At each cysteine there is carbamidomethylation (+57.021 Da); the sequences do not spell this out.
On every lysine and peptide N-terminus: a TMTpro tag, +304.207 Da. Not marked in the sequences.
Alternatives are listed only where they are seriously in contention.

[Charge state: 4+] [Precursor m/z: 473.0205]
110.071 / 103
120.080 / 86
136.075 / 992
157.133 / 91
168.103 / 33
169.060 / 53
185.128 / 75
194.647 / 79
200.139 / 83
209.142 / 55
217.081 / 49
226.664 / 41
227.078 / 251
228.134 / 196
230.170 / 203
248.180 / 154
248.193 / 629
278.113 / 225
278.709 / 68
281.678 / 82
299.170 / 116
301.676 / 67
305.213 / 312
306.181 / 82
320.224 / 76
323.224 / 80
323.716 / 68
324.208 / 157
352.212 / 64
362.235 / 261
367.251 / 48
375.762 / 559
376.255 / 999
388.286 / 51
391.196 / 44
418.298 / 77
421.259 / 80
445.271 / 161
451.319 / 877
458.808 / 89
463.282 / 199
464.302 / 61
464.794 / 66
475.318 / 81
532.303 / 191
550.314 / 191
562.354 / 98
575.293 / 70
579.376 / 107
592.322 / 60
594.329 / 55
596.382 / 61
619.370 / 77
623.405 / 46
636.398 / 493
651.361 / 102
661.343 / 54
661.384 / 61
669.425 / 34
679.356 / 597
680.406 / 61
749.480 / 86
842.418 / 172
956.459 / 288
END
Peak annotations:
m/z 451.319: y_1 +K
m/z 579.376: y_2 +Q
m/z 636.398: y_3 +G
m/z 749.480: y_4 +L
m/z 362.235: b_1 +G
m/z 463.282: b_2 +T
m/z 550.314: b_3 +S
m/z 679.356: b_4 +E
m/z 842.418: b_5 +Y
m/z 956.459: b_6 +N
m/z 562.354: y_2-17
m/z 281.678: y_2-17^2+
m/z 619.370: y_3-17
m/z 445.271: b_2-18
m/z 532.303: b_3-18
m/z 661.343: b_4-18
m/z 651.361: a_4
m/z 157.133: int LA-28
m/z 185.128: int LA
m/z 200.139: int NL-28
m/z 217.081: int SE
m/z 228.134: int NL
m/z 278.113: int YN
m/z 299.170: int NLA
m/z 391.196: int YNL
m/z 136.075: Imm-Y
m/z 305.213: intact tag
Candidates:
- GTSEYNLALGQK, very strong, 99%
Monoisotopic mass: 1888.0551 Da
Precursor mass error: -1.2 ppm
Bond coverage: 10 of 11
Observed mass: 1888.053 Da
Order not shown by the fragments: L7-A8

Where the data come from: The digesting enzyme was trypsin. The data come from Orbitrap Exploris 480. Peaks come from MaxQuant's processed lists, in which most multiply charged fragments are given as 1+.